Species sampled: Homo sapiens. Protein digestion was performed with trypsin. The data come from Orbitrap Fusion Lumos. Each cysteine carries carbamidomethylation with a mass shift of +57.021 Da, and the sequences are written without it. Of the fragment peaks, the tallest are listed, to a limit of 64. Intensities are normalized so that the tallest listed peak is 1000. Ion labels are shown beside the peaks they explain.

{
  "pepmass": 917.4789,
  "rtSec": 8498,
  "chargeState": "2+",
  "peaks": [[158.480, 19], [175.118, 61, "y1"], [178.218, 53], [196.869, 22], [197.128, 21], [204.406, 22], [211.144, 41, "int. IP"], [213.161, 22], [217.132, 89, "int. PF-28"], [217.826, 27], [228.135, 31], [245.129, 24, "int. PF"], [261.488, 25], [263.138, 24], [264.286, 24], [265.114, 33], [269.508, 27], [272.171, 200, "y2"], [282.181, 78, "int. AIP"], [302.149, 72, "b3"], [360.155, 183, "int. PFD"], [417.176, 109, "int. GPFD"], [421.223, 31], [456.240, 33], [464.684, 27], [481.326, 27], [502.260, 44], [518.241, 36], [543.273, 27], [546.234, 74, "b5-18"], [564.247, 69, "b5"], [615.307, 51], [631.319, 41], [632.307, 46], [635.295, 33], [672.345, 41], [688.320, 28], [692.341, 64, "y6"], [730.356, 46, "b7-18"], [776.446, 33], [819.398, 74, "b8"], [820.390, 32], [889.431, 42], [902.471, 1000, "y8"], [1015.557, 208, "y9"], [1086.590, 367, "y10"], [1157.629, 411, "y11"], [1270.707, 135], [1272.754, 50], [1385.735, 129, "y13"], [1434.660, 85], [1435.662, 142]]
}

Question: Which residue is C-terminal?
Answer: Arginine, R.

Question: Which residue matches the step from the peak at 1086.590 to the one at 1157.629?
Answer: That is a gap of 71.039, so it matches alanine (A) (residue mass 71.037).

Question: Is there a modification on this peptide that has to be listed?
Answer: No modification to report.

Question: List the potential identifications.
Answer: {"FGPFDLAAIPIGAYEPR": "near certain, 99%"}